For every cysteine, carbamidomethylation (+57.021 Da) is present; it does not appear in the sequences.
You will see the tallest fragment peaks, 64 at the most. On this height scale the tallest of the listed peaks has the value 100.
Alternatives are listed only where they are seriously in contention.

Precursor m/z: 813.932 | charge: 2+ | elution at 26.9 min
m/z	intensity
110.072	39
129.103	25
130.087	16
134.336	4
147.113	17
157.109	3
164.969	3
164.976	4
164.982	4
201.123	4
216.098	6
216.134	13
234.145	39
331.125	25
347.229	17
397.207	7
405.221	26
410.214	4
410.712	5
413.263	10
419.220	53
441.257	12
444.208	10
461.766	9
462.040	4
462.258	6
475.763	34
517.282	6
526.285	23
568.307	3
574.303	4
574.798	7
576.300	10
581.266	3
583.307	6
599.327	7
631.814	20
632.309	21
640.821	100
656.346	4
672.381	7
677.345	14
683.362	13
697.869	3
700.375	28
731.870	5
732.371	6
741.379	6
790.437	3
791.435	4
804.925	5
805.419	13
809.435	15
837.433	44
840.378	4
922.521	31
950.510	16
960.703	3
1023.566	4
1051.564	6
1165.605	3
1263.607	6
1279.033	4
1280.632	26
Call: RGQVTGTHLTNDISK - very high
Modified residues: none | Molecular formula: C67H115N23O24 | Share of listed intensity explained: 87% | Cleavages seen: 10 of 14 | From protein: Sterol-4-alpha-carboxylate 3-dehydrogenase, decarboxylating (Nsdhl, Q9R1J0) | Residues: 11-25 | Protein's organism: Mus musculus | Neutral mass: 1625.849 Da | Order not fixed by the main ion series: R1-V4, T5-G6
Peaks accounted for: 147.113 (y1), 234.145 (y2), 347.229 (y3), 462.258 (y4), 576.300 (y5), 677.345 (y6), 790.437 (y7), 441.257 (b4), 599.327 (b6), 700.375 (b7), 837.433 (b8), 419.220 (b8(2+)), 950.510 (b9), 475.763 (b9(2+)), 1051.564 (b10), 526.285 (b10(2+)), 1165.605 (b11), 583.307 (b11(2+)), 1280.632 (b12), 640.821 (b12(2+)), 129.103 (y1-H2O), 130.087 (y1-NH3), 216.134 (y2-H2O), 410.214 (b8-H2O(2+)), 410.712 (b8-NH3(2+)), 517.282 (b10-H2O(2+)), 574.303 (b11-H2O(2+)), 574.798 (b11-NH3(2+)), 1263.607 (b12-NH3), 631.814 (b12-H2O(2+)), 632.309 (b12-NH3(2+)), 731.870 (b14-H2O(2+)), 732.371 (b14-NH3(2+)), 413.263 (a4), 672.381 (a7), 809.435 (a8), 922.521 (a9), 1023.566 (a10), 804.925 (precursor-H2O(2+)), 805.419 (precursor-NH3(2+)), 201.123 (internal-VT), 216.098 (internal-TN), 331.125 (internal-TND), 444.208 (internal-LTND), 110.072 (Imm-H)

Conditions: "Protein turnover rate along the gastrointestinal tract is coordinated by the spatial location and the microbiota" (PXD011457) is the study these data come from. Sample: Mus musculus. Sample conditions: fraction: SAX fraction pH 11. The proteins had been digested by trypsin. Ion dissociation was performed by HCD.